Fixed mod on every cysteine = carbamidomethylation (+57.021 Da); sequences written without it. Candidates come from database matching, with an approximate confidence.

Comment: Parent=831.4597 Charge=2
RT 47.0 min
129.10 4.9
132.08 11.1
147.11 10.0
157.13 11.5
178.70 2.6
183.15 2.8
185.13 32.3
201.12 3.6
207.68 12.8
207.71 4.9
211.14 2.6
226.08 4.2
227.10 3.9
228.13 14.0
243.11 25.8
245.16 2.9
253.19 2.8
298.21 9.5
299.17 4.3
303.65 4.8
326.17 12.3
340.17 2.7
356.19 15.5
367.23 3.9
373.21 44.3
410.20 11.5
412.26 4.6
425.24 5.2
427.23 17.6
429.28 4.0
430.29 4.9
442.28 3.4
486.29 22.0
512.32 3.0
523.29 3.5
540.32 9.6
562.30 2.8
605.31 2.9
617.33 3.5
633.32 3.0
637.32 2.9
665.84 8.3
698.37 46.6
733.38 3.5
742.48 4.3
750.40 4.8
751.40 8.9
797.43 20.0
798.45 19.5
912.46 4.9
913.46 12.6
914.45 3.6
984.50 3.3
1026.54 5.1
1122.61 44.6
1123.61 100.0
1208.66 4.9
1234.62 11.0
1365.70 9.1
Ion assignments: 147.11 is y_1; 373.21 is y_3; 486.29 is y_4; 698.37 is y_6; 797.43 is y_7; 912.46 is y_8; 1122.61 is y_10; 185.13 is b_2; 298.21 is b_3; 412.26 is b_4; 540.32 is b_5; 129.10 is y_1-H2O; 523.29 is b_5-NH3; 157.13 is a_2; 299.17 is internal AIN; 326.17 is internal PLD; 356.19 is internal INQ; 425.24 is internal PLDV; 427.23 is internal AINQ; 637.32 is internal PLDVPD
Likeliest peptide: LAINQPLDVPDLPEK (99%)
PTMs: none
Monoisotopic mass: 1660.9036 Da
Precursor error: +0.8 ppm
Share of listed intensity explained: 49%
Cleavages seen: 10 of 14
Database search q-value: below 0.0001
From protein: UDP-N-acetylglucosamine 2-epimerase (RAM_45705, A0A9R0UE48)
Protein positions: 195-209

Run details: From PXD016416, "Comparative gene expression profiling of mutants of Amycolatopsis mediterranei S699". The biological source of the sample is Amycolatopsis mediterranei S699. Recorded for this sample: material: cells. Proteins were cut into peptides with trypsin. Instrument: Q Exactive.